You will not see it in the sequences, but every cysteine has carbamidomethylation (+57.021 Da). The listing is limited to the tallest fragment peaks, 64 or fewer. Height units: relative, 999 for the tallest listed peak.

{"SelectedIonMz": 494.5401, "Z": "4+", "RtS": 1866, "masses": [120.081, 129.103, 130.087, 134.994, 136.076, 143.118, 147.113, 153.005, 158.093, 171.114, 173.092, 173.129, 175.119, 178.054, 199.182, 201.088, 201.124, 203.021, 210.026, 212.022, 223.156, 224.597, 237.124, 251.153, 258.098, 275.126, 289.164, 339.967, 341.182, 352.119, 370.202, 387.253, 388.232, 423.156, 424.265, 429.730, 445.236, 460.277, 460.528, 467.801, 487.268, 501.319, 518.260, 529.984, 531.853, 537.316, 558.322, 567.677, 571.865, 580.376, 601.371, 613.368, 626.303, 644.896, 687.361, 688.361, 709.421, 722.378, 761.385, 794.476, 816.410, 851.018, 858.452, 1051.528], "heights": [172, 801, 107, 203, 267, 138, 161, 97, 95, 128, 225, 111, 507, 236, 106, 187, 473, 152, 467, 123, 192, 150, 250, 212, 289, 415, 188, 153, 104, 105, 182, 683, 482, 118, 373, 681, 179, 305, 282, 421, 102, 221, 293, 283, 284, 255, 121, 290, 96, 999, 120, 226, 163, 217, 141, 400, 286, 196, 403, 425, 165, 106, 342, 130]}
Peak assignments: y1-NH3 = 158.093 | y1 = 175.119 | b2 = 275.126 | b3-H2O = 370.202 | y10+++ = 387.253 | b4 = 445.236 | y16++++ = 460.277 | y16++++ M+1 = 460.528 | y8++ = 467.801 | y14+++ = 529.984 | y9++ = 531.853 | y5 = 537.316 | b5 = 558.322 | y15+++ = 567.677 | y10-NH3++ = 571.865 | y10++ = 580.376 | y16+++ = 613.368 | y11++ = 644.896 | b6 = 687.361 | y12++ = 709.421 | y14++ = 794.476 | b7 = 816.410 | y15++ = 851.018
Interpretation: HHLGLEEPKKLRPPPAR
Probability correct: 99%
Could also be: none in contention
Molecular formula: C89H147N29O22; Error: +1.9 ppm; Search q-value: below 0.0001; Protein's organism: Homo sapiens; Precursor neutral mass: 1974.131 Da; Order taken from the database: K10-R12, P13-A16

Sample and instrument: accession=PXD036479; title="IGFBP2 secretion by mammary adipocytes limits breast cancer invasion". Sample origin: Homo sapiens. Sample details: material: conditioned medium; extract: GFP-trap immunoprecipitation after DTBP cross-linking. Enzymatic digestion was performed using trypsin. Recorded with HCD fragmentation (instrument: Q Exactive HF).